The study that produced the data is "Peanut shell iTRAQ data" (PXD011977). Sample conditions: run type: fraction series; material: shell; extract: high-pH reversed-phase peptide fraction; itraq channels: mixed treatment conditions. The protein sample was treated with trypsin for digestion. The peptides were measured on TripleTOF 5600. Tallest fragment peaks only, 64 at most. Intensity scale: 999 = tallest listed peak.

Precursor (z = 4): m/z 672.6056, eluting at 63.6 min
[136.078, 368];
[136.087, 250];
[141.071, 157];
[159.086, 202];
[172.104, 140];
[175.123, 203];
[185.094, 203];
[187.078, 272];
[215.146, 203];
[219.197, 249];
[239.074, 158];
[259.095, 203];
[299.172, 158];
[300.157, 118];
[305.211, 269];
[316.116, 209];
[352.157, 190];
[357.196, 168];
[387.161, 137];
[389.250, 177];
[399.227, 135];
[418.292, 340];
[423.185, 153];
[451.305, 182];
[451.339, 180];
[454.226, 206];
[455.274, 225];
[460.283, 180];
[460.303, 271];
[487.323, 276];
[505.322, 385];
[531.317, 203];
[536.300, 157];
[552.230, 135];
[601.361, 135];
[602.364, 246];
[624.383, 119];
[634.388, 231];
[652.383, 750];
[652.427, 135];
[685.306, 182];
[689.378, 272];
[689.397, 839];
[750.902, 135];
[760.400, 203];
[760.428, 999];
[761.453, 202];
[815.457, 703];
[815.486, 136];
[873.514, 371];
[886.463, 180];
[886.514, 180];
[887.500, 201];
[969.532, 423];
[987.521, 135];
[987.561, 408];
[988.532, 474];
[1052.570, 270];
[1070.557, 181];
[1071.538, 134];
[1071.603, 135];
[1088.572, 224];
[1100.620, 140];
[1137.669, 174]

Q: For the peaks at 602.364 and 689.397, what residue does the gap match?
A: The separation is 87.033, consistent with serine (S) at residue mass 87.032.

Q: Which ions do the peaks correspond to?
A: 389.250 (y3+ +LTR), 460.283 (y4+ +A), 531.317 (y5+ +A), 602.364 (y6+ +A), 689.397 (y7+ +S), 760.428 (y8+ +A), 873.514 (y9+ +I), 418.292 (b1+ +(itraq8)-I), 505.322 (b2+ +S), 815.457 (b4+ +FY), 886.514 (b5+ +A), 987.561 (b6+ +T), 1088.572 (b7+ +T), 487.323 (b2-H2O+), 634.388 (b3-H2O+), 969.532 (b6-H2O+), 299.172 (int AIN), 136.078 (immonium Y), 305.211 (intact tag)

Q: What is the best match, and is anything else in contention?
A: (itraq8)-ISFYATTIGEEAINIASAAALTR
Certainty: 99%